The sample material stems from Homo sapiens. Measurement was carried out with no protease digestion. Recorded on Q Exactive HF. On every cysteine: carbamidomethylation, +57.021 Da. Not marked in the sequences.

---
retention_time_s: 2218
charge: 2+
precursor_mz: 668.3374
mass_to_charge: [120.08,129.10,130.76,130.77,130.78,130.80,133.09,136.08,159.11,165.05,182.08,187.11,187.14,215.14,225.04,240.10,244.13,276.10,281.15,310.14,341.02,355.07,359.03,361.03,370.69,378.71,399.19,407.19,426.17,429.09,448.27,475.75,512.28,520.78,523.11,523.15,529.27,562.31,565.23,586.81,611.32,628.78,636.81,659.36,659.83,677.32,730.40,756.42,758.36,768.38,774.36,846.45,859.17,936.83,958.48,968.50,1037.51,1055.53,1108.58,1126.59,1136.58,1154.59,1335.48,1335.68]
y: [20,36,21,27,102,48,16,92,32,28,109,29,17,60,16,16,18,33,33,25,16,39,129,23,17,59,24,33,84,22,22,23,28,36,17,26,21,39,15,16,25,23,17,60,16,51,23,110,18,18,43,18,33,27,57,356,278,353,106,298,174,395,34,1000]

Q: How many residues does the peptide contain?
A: 12 residues in total.

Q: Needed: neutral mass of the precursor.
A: That works out to 1334.660 Da: (m/z − 1.00728) × 2.

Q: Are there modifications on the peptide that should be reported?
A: None to report.

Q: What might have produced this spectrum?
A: RKYGGPPPDSVY
Posterior probability: 99%

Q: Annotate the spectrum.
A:
182.08  y1
281.15  y2
677.32  y6
774.36  y7
448.27  b3
562.31  b5
659.36  b6
756.42  b7
378.71  b7(2+)
968.50  b9
1055.53  b10
1154.59  b11
475.75  b9-18(2+)
1037.51  b10-18
1136.58  b11-18
1126.59  a11
1335.68  p
159.11  int SV-28
187.11  int SV
310.14  int PPD
399.19  int PDSV
407.19  int PPPD
136.08  imm(Y)

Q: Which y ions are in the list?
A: y1, y2, y6 and y7.